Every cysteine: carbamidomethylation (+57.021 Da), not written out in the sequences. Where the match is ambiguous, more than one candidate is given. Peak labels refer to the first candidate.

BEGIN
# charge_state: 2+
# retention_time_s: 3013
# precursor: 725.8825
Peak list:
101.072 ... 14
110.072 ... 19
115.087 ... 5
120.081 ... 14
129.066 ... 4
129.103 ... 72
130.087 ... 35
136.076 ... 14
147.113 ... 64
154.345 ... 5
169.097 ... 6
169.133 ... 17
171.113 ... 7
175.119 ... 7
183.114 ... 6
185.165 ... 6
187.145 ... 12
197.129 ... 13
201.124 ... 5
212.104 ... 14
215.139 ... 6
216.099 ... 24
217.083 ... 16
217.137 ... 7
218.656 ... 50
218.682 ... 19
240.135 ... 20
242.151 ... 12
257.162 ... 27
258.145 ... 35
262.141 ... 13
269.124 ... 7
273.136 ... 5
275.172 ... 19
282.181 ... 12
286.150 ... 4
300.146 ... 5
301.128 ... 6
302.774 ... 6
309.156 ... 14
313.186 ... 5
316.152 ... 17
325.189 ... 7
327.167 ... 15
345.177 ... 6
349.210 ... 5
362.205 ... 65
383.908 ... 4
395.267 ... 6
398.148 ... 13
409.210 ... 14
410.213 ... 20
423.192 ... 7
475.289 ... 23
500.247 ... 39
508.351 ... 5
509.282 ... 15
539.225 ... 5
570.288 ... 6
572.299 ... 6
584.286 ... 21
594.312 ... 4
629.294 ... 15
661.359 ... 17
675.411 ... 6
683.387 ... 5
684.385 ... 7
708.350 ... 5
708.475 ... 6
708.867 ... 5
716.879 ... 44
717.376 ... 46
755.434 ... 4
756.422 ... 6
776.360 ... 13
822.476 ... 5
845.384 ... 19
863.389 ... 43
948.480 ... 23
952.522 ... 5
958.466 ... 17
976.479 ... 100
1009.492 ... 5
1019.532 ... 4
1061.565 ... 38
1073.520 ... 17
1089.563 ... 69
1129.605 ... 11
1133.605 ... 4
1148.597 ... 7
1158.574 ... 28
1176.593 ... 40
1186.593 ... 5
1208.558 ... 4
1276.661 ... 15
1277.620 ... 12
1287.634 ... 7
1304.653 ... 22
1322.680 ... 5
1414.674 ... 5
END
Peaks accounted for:
| m/z | ion |
|---|---|
| 976.479 | b8 |
| 129.103 | y1-H2O |
| 1089.563 | b9 |
| 362.205 | y3 |
| 147.113 | y1 |
| 717.376 | parent-NH3 2+ |
| 716.879 | parent-H2O 2+ |
| 863.389 | b7 |
| 1176.593 | b10 |
| 500.247 | b4 |
| 1061.565 | a9 |
| 258.145 | y2-NH3 |
| 130.087 | y1-NH3 |
| 1158.574 | b10-H2O |
| 257.162 | y2-H2O |
| 216.099 | int(SQ) |
| 948.480 | a8 |
| 475.289 | y4 |
| 1304.653 | b11 |
| 275.172 | y2 |
| 845.384 | b7-H2O |
| 661.359 | y11 2+ |
| 958.466 | b8-H2O |
| 629.294 | b5 |
| 1276.661 | a11 |
| 101.072 | imm Q |
| 120.081 | imm F |
| 776.360 | b6 |
| 1287.634 | b11-NH3 |
| 1148.597 | y10-NH3 |
| 269.124 | b2-NH3 |
| 423.192 | b7-H2O 2+ |
| 183.114 | int(SL-H2O) |
| 345.177 | y3-NH3 |
| 675.411 | y6 |
| 201.124 | int(SL) |
| 822.476 | y7 |
| 286.150 | b2 |
Best match: ERVDEFSLLSQK, near certain
Elemental formula: C63H103N17O22; Calculated monoisotopic mass: 1449.7464 Da; Precursor error: +2.8 ppm; Share of listed intensity explained: 63%; Bonds covered: 10 of 11; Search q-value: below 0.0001; Protein's organism: Drosophila melanogaster

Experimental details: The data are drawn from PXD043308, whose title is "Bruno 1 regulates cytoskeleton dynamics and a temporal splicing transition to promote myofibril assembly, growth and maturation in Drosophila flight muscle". The biological material was derived from Drosophila melanogaster. Sample details: material: flight muscle. The enzyme used for digestion was trypsin. MS/MS on Q Exactive HF, fragmentation by HCD.